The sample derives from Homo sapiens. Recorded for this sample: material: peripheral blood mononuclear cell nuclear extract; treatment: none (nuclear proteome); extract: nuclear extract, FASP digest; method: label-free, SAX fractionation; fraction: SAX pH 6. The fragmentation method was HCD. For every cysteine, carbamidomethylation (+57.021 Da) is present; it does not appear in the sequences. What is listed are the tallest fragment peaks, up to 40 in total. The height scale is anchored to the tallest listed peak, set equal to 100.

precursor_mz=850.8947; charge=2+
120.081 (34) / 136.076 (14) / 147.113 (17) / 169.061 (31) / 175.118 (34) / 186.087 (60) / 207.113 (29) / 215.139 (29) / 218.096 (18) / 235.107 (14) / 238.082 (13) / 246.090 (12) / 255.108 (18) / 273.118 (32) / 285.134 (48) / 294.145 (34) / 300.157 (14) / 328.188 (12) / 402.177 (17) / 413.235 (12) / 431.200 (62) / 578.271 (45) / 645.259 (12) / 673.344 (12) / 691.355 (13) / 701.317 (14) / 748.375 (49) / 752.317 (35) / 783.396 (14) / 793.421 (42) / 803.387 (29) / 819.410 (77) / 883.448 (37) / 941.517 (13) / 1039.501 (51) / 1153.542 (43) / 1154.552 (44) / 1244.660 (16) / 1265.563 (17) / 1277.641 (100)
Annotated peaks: 120.08 is F immonium, 136.08 is Y immonium, 169.06 is b2-NH3, 186.09 is b2, 207.11 is int(SF-CO), 235.11 is int(SF), 255.11 is b3-H2O, 273.12 is b3, 285.13 is int(FH), 294.15 is y2, 402.18 is b4-H2O, 431.20 is y3, 578.27 is y4, 645.26 is b6-NH3, 691.36 is y5, 748.38 is y6, 819.41 is y7, 1039.50 is y9, 1153.54 is y10, 1154.55 is y10+i
Sequence: GQSFQNGYAGIFHFQ [very high, 99%]
PTMs: none; Molecular formula: C79H105N21O22; Protein match: Calpain-1 catalytic subunit (CAPN1, P07384); Measured neutral mass: 1699.775 Da; Residues whose order the peaks leave open: G1-Q2, F4-Q5, G7-Y8, F14-Q15